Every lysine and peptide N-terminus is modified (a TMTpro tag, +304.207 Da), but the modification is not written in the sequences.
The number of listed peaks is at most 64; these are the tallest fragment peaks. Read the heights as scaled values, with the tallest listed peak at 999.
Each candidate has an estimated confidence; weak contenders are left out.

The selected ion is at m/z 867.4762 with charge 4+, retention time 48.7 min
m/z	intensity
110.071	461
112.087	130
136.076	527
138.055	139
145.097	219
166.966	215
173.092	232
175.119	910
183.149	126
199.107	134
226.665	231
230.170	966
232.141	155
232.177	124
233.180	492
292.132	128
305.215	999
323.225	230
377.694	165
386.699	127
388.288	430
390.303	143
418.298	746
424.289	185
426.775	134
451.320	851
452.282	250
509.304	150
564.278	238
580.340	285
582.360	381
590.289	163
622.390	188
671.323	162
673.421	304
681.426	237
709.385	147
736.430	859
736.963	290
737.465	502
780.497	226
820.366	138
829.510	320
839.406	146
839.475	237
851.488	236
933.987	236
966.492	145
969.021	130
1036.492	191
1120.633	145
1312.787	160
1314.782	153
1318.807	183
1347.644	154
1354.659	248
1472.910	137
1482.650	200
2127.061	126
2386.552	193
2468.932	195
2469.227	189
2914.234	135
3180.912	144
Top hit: FQEEM[+15.9949]DTVM[+15.9949]KDPYKVVMK
Posterior probability: 90%
PTMs: oxidation on M5 and oxidation on M9
Theoretical neutral mass: 3465.8704 Da
Share of listed intensity explained: 29%
Cleavages seen: 8 of 17
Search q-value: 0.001
Organism: Homo sapiens
Neutral mass: 3465.876 Da
Stretches of unproven order: E4-D11, P12-K14
Peak labels:
451.320 y1
582.360 y2
681.426 y3
780.497 y4
1472.910 y7
736.963 y7++
452.282 b1
580.340 b2
709.385 b3
1036.492 b6-CH4SO
424.289 a1
136.076 Imm-Y
305.215 intact tag
737.465 y7++ isotope

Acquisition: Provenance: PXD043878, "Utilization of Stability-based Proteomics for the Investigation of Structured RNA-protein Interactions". This one is from Homo sapiens. Sample conditions: strain: LNCaP; material: nuclear lysate. Peptides were produced with trypsin as the protease. Which instrument and fragmentation? Orbitrap Exploris 480 and HCD.